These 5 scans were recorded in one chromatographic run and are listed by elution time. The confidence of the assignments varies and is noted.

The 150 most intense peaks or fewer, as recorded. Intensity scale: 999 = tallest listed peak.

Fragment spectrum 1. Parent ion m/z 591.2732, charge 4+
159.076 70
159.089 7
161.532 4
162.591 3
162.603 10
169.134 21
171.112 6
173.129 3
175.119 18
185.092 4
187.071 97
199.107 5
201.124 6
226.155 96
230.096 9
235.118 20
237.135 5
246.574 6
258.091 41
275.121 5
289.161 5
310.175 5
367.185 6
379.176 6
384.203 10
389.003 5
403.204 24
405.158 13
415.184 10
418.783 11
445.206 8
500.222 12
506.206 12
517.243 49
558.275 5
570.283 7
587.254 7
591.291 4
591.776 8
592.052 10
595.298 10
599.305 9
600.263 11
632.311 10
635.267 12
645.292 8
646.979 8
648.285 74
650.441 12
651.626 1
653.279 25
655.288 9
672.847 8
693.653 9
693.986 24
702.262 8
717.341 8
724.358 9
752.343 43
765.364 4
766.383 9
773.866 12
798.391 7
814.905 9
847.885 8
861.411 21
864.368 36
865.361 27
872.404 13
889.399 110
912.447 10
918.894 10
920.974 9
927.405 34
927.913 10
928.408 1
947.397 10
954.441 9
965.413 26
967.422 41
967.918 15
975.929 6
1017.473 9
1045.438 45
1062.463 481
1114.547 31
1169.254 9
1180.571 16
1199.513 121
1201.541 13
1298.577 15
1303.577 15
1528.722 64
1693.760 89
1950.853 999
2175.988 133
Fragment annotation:
- y1 +R, 175.119
- y2 +N, 289.161
- y3 +N, 403.204
- y4 +N, 517.243
- y5 +M, 648.285
- y7 +TD, 864.368
- y8 +T, 965.413
- y9 +P, 1062.463
- y10 +H, 1199.513
- y10++, 600.263
- y11 +V, 1298.577
- y13++ +TF, 773.866
- y14 +F, 1693.760
- y15++ +C(+57.02), 927.405
- y16 +P, 1950.853
- y16++, 975.929
- y17+++ +K, 693.653
- y18 +P, 2175.988
- b2 +AD, 187.071
- y4-NH3, 500.222
- y8-H2O, 947.397
- y9-NH3, 1045.438
- y13-H2O, 1528.722
- y15-NH3++, 918.894
- y16-NH3++, 967.422
- a2, 159.076
- internal-PT-CO, 171.112
- internal-PT, 199.107
- internal-PK, 226.155
- internal-PC(+57.02)-CO, 230.096
- internal-HP, 235.118
- internal-VH, 237.135
- internal-PC(+57.02), 258.091
- internal-FVH, 384.203
- internal-PC(+57.02)F, 405.158
- internal-PTTD, 415.184
- internal-PC(+57.02)FT, 506.206
- internal-PC(+57.02)FTFV, 752.343
- y15++ isotope, 927.913
- y15++ 2nd isotope, 928.408
- y16-NH3++ isotope, 967.918
Interpretation: ADPKPC(+57.02)FTFVHPTTDMNNNR (99%)

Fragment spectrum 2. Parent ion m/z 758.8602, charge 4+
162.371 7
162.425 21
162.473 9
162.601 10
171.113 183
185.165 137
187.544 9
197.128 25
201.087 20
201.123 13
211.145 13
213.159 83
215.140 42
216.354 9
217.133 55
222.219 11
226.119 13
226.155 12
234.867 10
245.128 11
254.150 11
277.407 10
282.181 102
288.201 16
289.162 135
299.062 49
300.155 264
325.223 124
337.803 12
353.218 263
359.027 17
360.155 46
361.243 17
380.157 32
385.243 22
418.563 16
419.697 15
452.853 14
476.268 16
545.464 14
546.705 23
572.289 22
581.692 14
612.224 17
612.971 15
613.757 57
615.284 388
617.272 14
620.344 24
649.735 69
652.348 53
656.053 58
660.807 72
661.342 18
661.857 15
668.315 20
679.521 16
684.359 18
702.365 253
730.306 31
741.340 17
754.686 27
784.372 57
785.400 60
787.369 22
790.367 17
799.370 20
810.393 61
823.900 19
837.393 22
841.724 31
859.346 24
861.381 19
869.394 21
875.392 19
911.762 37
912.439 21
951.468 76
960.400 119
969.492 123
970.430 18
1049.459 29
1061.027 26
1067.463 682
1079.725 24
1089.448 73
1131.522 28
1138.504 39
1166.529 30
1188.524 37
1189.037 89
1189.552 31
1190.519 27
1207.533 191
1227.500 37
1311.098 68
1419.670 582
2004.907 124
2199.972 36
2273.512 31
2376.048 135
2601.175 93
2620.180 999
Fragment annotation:
- y2 +NR, 289.162
- y5 +PND, 615.284
- y6 +D, 730.306
- y7 +E, 859.346
- y8 +T, 960.400
- y9 +E, 1089.448
- y10++ +H, 613.757
- y19++, 1131.522
- y19+++, 754.686
- y20 +N, 2376.048
- y20++, 1188.524
- y21+++ +F, 841.724
- y22 +P, 2620.180
- y23+++ +I, 911.762
- b2 +VA, 171.113
- b3 +E, 300.155
Interpretation: VAEIPFNSTN(+0.98)KYQLSIHETEDPNDNR (65%) / VAEIPFN(+0.98)STNKYQLSIHETEDPNDNR (15%) / VAEIPFNSTNKYQ(+0.98)LSIHETEDPNDNR (10%)
The peaks do not settle the modification site.

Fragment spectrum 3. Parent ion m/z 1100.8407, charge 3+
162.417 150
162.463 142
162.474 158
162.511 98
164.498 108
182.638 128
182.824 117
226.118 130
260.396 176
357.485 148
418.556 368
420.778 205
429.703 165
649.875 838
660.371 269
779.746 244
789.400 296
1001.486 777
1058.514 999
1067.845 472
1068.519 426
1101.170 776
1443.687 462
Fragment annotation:
- y6, 660.371
- y7 +E, 789.400
- y9 +PD, 1001.486
- y10 +G, 1058.514
- y13 +EQQ, 1443.687
- b2-NH3, 226.118
- prec-H3PO4+++, 1067.845
Interpretation: NKFGS(+79.97)ADNISALKDSLDEQQGPDEPVTSTR with an M+1 precursor (20%) / NKFGSADNIS(+79.97)ALKDSLDEQQGPDEPVTSTR with an M+1 precursor (20%) / NKFGSADNISALKDS(+79.97)LDEQQGPDEPVTSTR with an M+1 precursor (20%)
The peaks do not settle the modification site.

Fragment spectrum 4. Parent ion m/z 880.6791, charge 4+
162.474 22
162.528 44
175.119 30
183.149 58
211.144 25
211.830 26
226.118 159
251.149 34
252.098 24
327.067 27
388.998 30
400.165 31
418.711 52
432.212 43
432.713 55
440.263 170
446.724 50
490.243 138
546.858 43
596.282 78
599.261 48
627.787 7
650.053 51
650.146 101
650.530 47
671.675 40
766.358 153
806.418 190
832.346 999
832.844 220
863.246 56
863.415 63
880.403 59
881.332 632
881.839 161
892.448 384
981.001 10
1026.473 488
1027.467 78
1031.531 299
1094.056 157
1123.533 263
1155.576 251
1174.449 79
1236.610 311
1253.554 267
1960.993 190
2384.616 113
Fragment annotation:
- y1 +R, 175.119
- y4 +PPA, 440.263
- y8, 892.448
- y8++, 446.724
- y11 +PPS(+79.97), 1253.554
- b2 +LH, 251.149
- b6, 766.358
- b7 +P, 863.415
- b7++, 432.212
- b8 +Y, 1026.473
- b9 +P, 1123.533
- b10 +L, 1236.610
- y11-H3PO4, 1155.576
- y18-H3PO4, 1960.993
- y18-H3PO4++, 981.001
- internal-PL-CO, 183.149
- internal-PL, 211.144
- internal-PQ, 226.118
- internal-PVHFD, 596.282
Interpretation: LHQHSYPYPLPQPLPVHFDPPS(+79.97)PPEEPPAR (90%)

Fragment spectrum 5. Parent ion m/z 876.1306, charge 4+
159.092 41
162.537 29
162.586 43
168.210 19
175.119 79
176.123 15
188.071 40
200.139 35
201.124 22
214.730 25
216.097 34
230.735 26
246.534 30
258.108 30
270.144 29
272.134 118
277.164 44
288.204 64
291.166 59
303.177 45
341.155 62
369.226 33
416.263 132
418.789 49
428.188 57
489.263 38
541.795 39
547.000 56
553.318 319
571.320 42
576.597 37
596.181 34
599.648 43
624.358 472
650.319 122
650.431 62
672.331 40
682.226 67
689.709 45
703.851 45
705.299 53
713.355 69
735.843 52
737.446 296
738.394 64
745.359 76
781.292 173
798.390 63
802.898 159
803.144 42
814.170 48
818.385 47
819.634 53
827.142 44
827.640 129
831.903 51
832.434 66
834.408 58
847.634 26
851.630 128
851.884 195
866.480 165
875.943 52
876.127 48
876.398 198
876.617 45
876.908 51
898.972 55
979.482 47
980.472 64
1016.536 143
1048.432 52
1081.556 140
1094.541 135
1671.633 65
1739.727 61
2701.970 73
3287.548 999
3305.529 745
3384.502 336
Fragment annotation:
- y1 +R, 175.119
- y2 +Q, 303.177
- y3 +L, 416.263
- y4 +H, 553.318
- y4++, 277.164
- y5 +A, 624.358
- y6 +I, 737.446
- y6++, 369.226
- y7 +E, 866.480
- y9 +SQ, 1081.556
- y19+++, 738.394
- b2 +RD, 272.134
- y8-NH3++, 489.263
- y12-H2O++, 703.851
- b3-H3PO4, 341.155
- b4-H3PO4, 428.188
- b5-NH3, 596.181
- b6-H3PO4, 682.226
- b7-H3PO4, 781.292
- prec-H3PO4++++, 851.630
- prec++++, 876.127
- y1 isotope, 176.123
- prec-H3PO4++++ isotope, 851.884
Interpretation: RDS(+79.97)SSS(+79.97)VGS(+79.97)GEFTGIKELDDISQEIAHLQR (15%) / RDS(+79.97)SS(+79.97)SVGS(+79.97)GEFTGIKELDDISQEIAHLQR (15%) / RDSS(+79.97)SS(+79.97)VGS(+79.97)GEFTGIKELDDISQEIAHLQR (5%) / RDS(+79.97)SSS(+79.97)VGSGEFTGIKELDDIS(+79.97)QEIAHLQR (5%)
The peaks do not settle the modification site.

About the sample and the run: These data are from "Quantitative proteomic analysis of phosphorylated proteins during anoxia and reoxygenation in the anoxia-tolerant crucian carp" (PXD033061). Source organism: Carassius carassius. Brain tissue lysed, acetone-precipitated, reduced, alkylated and trypsin-digested; phosphopeptides enriched on TiO2; nano-LC C18 50 cm, 180 min gradient; Q Exactive data-dependent top-10 HCD, label-free quantitation. Conditions of this sample: material: brain; extract: phosphopeptides (TiO2 enrichment). Cleavage enzyme: trypsin. The measurements were made on Q Exactive.